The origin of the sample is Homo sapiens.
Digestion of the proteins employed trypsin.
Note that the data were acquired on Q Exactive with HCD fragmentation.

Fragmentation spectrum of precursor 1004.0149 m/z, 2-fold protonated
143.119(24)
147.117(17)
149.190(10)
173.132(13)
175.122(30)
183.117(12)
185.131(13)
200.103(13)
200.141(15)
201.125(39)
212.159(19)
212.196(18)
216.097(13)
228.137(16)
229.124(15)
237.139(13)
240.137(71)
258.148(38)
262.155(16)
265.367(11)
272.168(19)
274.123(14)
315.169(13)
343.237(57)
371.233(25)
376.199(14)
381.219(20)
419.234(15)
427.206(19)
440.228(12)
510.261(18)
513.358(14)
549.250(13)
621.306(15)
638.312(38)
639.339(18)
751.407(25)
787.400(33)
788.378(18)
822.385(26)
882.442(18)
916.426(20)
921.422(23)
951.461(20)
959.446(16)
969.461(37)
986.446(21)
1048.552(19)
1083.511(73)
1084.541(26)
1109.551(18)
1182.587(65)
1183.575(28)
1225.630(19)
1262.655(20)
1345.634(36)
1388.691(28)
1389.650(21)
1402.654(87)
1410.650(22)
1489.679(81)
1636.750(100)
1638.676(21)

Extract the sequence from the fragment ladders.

At charge 2+, a precursor m/z of 1004.0149 gives a neutral mass of 2006.015 Da.

y ladder (C-terminus first), start = water + proton (19.018):
y? 381.219: +362.201 = an unread stretch
y? 510.261: +129.042 = E
y? 638.312: +128.051 = Q
y? 751.407: +113.095 = L/I
y? 882.442: +131.035 = M
y? 969.461: +87.019 = S
y? 1083.511: +114.050 = N
y? 1182.587: +99.076 = V
y? 1345.634: +163.047 = Y
y? 1402.654: +57.020 = G
y? 1489.679: +87.025 = S
y? 1636.750: +147.071 = F
Spacing between the final y ion and MH+: 370.27 = an unread stretch

Reading the b ions from the N-terminus, with a proton (1.007) as the start:
b2 201.125: +200.118 = a mass that would fit L/I + S, or T + V
b3 258.148: +57.023 = G
b4 371.233: +113.085 = L/I

From these steps alone: <gap 200.118>GLFSGYVNSMLQE<gap 362.201>. Leu and Ile weigh the same, so both are written L.

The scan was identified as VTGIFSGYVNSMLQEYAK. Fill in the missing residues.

The gap of 200.118 is VT, calculated 200.116.
The gap of 362.201 is YAK, calculated 362.195.
Whole peptide: calculated 2005.982 Da, measured 2006.015.

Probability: 0.99
Peaks accounted for: 1636.750 y14, 1402.654 y12, 1489.679 y13, 1083.511 y9, 240.137 b3-H2O, 1182.587 y10, 343.237 a4, 201.125 b2, 638.312 y5, 258.148 b3, 969.461 y8, 1345.634 y11, 751.407 y6, 371.233 b4, 381.219 y3, 951.461 y8-H2O, 510.261 y4, 882.442 y7, 419.234 internal TGIF, 200.141 y2-H2O